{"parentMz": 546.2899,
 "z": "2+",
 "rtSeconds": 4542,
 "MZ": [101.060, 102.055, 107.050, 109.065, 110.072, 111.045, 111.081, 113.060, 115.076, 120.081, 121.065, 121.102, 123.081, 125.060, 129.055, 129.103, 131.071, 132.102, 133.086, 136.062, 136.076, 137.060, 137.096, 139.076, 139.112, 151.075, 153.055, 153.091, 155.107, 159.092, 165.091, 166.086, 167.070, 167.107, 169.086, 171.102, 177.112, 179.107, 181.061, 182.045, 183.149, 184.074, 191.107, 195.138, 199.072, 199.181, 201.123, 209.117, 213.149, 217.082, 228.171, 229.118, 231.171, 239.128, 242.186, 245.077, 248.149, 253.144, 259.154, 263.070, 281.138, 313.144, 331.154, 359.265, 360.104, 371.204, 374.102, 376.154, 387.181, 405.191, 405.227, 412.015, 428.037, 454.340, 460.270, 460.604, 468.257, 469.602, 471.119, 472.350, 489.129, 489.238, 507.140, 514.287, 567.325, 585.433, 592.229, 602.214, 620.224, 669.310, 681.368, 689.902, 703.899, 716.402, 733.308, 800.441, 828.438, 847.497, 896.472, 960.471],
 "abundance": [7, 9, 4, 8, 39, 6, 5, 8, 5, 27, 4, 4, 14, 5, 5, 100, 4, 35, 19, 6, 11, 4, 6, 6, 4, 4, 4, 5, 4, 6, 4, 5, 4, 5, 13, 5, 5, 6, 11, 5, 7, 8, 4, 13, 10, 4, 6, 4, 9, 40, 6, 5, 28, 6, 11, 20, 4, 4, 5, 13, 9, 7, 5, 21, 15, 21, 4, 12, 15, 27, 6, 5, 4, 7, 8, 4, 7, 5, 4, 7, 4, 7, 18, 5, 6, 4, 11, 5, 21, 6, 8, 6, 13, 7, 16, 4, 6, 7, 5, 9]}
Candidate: DEDM[Oxidation]LLKVL
Assignment confidence: confident, 99%
Other candidates: -
Molecular formula: C47H82N10O17S; Cleavages seen: 7 of 8; Protein's organism: Mus musculus; Precursor neutral mass: 1090.565 Da; Order not shown by the fragments: D1-E2
Annotation:
imm. E	102.06
y1	132.10
a2	217.08
y2	231.17
b2	245.08
y3	359.27
b3	360.10
internal-DM[Oxidation]L	376.15
y4-H2O	454.34
y4	472.35
b4-H2O	489.13
internal-DM[Oxidation]LL	489.24
b4	507.14
precursor-CH4SO^2+	514.29
y5	585.43
a5	592.23
b5-H2O	602.21
b5	620.22
b6-CH4SO	669.31
b6	733.31
y7	847.50
b8-CH4SO	896.47
b8	960.47

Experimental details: The sample was prepared from Mus musculus. Heat-stabilized tissue extracted with 0.5% acetic acid or 6 M urea, 10 kDa MWCO filtration, C8 StageTips, no reduction/alkylation; nano-LC C18 160 min gradient on Q Exactive/QE HF, top6 HCD DDA. Sample conditions: material: brain; strain: C57BL/KS; genotype: Lepr db/+; health: lean control; time: age 15 weeks. The workflow contained no protease digestion step. Note that fragmentation was by HCD.